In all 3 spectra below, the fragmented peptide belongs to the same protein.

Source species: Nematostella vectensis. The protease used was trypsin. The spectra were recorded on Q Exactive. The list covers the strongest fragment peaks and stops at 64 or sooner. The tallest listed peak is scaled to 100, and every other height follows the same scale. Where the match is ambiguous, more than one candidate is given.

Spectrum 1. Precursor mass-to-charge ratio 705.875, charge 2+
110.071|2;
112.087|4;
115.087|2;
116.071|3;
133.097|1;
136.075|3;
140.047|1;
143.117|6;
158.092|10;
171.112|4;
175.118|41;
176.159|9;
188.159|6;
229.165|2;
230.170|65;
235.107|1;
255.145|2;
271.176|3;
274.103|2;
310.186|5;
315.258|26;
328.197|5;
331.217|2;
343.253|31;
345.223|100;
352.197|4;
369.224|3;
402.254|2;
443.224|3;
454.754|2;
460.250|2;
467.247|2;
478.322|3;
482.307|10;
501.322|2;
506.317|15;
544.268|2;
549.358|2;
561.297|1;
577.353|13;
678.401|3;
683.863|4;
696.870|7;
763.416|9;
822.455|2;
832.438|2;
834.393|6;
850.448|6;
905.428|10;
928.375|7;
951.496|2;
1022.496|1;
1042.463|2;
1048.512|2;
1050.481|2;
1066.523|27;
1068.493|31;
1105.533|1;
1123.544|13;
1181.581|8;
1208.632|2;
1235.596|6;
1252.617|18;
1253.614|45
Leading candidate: (tmt)-IYAEGSTDGIR (very strong, 99%)
Assigned peaks:
175.118: y_1
345.223: y_3
460.250: y_4
561.297: y_5
834.393: y_8
905.428: y_9
1068.493: y_10
343.253: b_1
506.317: b_2
577.353: b_3
763.416: b_5
850.448: b_6
951.496: b_7
1066.523: b_8
1123.544: b_9
158.092: y_1-NH3
271.176: y_2-NH3
328.197: y_3-NH3
443.224: y_4-NH3
544.268: y_5-NH3
1050.481: y_10-H2O
832.438: b_6-H2O
1048.512: b_8-H2O
1105.533: b_9-H2O
315.258: a_1
478.322: a_2
549.358: a_3
822.455: a_6
696.870: prec-H2O(2+)
143.117: int GI-CO
171.112: int GI
235.107: int YA
274.103: int EGS
112.087: immonium R-NH3
136.075: immonium Y
230.170: tag ion

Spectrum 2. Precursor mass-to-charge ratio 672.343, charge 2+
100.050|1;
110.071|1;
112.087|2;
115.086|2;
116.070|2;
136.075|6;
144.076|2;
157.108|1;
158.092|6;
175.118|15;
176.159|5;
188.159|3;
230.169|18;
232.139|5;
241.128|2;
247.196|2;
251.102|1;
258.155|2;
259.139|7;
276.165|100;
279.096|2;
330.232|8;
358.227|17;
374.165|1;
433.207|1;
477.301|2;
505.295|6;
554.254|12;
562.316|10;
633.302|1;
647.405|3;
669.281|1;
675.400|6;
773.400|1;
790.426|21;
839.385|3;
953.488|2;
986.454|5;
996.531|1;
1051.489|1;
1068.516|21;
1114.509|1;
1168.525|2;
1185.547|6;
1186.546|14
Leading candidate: (tmt)-QFGIDYDTR (very strong, 99%)
Assigned peaks:
175.118: y_1
276.165: y_2
554.254: y_4
669.281: y_5
839.385: y_7
986.454: y_8
358.227: b_1
505.295: b_2
562.316: b_3
675.400: b_4
790.426: b_5
953.488: b_6
1068.516: b_7
157.108: y_1-H2O
158.092: y_1-NH3
258.155: y_2-H2O
259.139: y_2-NH3
374.165: y_3-NH3
773.400: b_5-NH3
1051.489: b_7-NH3
330.232: a_1
477.301: a_2
647.405: a_4
251.102: int DY-CO
279.096: int DY
433.207: int FGID
112.087: immonium R-NH3
136.075: immonium Y
230.169: tag ion

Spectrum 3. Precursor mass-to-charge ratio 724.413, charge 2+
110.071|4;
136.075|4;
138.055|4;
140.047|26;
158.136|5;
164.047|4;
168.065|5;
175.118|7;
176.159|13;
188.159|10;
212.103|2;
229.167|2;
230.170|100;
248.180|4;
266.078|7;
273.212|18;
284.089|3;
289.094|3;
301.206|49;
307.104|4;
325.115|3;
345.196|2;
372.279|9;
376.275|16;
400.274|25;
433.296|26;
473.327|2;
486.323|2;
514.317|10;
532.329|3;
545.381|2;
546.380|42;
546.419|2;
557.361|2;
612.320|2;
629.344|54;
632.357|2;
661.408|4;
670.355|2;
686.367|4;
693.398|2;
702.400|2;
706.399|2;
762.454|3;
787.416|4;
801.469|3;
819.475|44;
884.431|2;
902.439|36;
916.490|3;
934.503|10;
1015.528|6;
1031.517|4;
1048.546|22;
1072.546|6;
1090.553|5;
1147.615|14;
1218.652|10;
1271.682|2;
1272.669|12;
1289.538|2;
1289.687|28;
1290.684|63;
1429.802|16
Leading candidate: (tmt)-AVNDGTDLGK(tmt) (very strong, 99%)
Assigned peaks:
376.275: y_1
433.296: y_2
546.380: y_3
661.408: y_4
762.454: y_5
819.475: y_6
934.503: y_7
1048.546: y_8
1147.615: y_9
301.206: b_1
400.274: b_2
514.317: b_3
629.344: b_4
686.367: b_5
787.416: b_6
902.439: b_7
1015.528: b_8
1072.546: b_9
801.469: y_6-H2O
916.490: y_7-H2O
1031.517: y_8-NH3
612.320: b_4-NH3
884.431: b_7-H2O
273.212: a_1
372.279: a_2
486.323: a_3
230.170: tag ion

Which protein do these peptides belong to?
Fibronectin type-III domain-containing protein (NEMVEDRAFT_v1g242265, A7S1W3).